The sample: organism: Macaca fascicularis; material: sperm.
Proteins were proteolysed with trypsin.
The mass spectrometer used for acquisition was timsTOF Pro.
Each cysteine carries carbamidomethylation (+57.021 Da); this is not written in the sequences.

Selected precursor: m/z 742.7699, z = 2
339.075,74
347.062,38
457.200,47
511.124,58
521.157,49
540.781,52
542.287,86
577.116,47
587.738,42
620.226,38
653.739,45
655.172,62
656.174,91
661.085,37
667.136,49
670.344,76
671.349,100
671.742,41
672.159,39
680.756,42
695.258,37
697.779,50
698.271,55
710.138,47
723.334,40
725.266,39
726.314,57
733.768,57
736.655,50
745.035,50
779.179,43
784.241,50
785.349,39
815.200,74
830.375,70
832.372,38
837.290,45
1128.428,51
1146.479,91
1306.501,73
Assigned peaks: 1146.479 -> b11 | 542.287 -> b5 | 670.344 -> b6 | 339.075 -> y2 | 815.200 -> y7 | 1306.501 -> b12 | 830.375 -> b7 | 655.172 -> y6 | 511.124 -> y4 | 733.768 -> prec-18^2+
Matches:
  LKDNAQCGSGDCC	0.99
Modified residues: only the fixed ones | Monoisotopic mass: 1483.5490 Da | Intensity explained: 33% | Backbone bonds with an ion: 6 of 12 | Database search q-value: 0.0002 | Stretches of unproven order: L1-A5, G8-S9, G10-D11